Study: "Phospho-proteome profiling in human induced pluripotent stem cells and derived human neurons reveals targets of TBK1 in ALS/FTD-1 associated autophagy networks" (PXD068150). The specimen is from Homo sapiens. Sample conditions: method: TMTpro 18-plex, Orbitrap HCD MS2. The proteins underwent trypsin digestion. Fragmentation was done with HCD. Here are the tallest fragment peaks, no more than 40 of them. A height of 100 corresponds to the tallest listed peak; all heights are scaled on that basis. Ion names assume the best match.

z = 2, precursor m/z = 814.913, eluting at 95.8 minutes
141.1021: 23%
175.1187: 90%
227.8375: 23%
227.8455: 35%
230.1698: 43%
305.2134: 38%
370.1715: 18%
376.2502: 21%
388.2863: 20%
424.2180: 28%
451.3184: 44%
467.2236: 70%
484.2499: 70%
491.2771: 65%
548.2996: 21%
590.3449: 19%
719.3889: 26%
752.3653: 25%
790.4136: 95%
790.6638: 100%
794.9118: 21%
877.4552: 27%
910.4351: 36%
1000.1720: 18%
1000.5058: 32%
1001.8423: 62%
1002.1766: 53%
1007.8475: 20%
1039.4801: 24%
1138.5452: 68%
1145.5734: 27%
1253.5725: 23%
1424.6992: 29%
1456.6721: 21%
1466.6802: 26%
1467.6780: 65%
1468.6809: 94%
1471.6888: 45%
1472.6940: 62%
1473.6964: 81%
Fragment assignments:
  175.1187 y1+ +R
  484.2499 y4+ +PPD
  752.3653 y7+ +PGN
  910.4351 y9+ +AS
  1039.4801 y10+ +E
  1138.5452 y11+ +V
  1253.5725 y12+ +D
  376.2502 b1+ +[TMTpro]-A
  491.2771 b2+ +D
  590.3449 b3+ +V
  719.3889 b4+ +E
  877.4552 b6+ +AS
  1145.5734 b9+ +PGN
  370.1715 y3-NH3+
  467.2236 y4-NH3+
  305.2134 intact tag
Ranked matches: {"[TMTpro]-ADVEASPGNPPDR": 0.99}
PTMs: a TMTpro tag on the N-terminus; Theoretical neutral mass: 1627.8127 Da; Backbone bonds with an ion: 7 of 12; Protein match: Transmembrane protein 51 (TMEM51, Q9NW97); Location: 177-189; Order not fixed by the main ion series: A5-S6, P7-N9, P10-D12